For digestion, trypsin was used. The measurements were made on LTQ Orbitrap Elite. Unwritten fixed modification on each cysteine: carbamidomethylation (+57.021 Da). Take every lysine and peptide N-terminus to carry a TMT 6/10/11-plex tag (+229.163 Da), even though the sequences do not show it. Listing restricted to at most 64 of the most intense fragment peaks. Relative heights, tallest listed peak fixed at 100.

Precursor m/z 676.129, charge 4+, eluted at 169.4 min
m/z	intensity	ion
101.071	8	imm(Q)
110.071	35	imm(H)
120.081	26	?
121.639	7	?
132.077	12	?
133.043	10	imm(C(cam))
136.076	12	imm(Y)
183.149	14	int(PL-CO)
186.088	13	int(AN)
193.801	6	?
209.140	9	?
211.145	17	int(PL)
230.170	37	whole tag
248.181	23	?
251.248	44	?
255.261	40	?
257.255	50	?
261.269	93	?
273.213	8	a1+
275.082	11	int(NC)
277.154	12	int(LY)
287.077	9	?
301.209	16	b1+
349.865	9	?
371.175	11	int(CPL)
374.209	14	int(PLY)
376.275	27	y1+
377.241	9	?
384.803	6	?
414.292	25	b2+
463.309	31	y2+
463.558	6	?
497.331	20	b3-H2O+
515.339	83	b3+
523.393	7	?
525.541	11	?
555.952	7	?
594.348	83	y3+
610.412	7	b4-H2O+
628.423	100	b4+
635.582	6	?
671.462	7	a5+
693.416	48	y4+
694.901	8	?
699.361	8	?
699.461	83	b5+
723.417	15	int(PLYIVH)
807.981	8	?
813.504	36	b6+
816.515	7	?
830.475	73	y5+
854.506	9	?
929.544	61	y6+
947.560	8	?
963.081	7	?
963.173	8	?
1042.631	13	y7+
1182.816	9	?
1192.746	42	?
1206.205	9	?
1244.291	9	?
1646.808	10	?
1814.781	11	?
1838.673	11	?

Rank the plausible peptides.
AITLANQANCPLYIVHVMSK
Est. probability: 99%

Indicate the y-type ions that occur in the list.
y1, y2, y3, y4, y5, y6 and y7.

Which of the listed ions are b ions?
b1, b2, b3, b4, b5 and b6.

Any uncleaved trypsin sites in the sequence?
Missed sites: 0.